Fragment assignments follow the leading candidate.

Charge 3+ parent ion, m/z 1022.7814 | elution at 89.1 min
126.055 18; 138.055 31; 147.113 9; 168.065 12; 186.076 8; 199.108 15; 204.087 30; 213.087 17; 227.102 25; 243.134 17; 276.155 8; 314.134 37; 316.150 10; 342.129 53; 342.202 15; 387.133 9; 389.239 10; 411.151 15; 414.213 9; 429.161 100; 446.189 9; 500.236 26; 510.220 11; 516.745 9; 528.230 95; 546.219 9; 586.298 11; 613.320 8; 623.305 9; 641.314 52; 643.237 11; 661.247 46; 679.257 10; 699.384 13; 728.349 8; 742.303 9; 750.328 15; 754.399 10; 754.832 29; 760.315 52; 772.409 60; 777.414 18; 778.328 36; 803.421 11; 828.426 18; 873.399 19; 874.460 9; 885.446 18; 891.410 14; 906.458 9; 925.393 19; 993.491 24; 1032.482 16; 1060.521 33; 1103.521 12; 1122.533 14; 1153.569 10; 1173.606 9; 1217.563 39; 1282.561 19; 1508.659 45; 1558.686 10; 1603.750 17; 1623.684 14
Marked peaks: 147.113: y1, 276.155: y2, 342.129: PED internal, 387.133: PEC[Carbamidomethyl] internal, 389.239: y3, 414.213: b3, 516.745: b9^2+, 586.298: b5, 699.384: b6, 754.832: y12^2+, 777.414: y6, 828.426: b7, 885.446: b8, 906.458: y7, 925.393: y15^2+, 993.491: y8, 1032.482: b9, 1103.521: b10, 1122.533: y9, 1153.569: b11-CH4SO, 1217.563: b11, 1282.561: y10, 1508.659: y12, 1558.686: b14, 1623.684: y13
Sequence: YLHTALEGM[Oxidation]ANPEDPEC[Carbamidomethyl]ESEGW[Dioxidation]LLEK, fairly confident, 85%
Mods: oxidation on M9, carbamidomethylation on C17 and dioxidation on W22 | Formula: C131H196N32O49S2 | Theoretical neutral mass: 3065.3270 Da | Share of listed intensity explained: 32% | Protein: Peripherin-2 (PRPH2, P17810) | Protein positions: 285-310 | Order not fixed by the main ion series: Y1-H3, T4-A5, P12-E13, P15-E16, G21-L23

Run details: Sample: Bos taurus. Sample conditions: material: rod outer segment membranes. Cleaved with trypsin. MS instrument: Orbitrap Exploris 480 | fragmentation: HCD.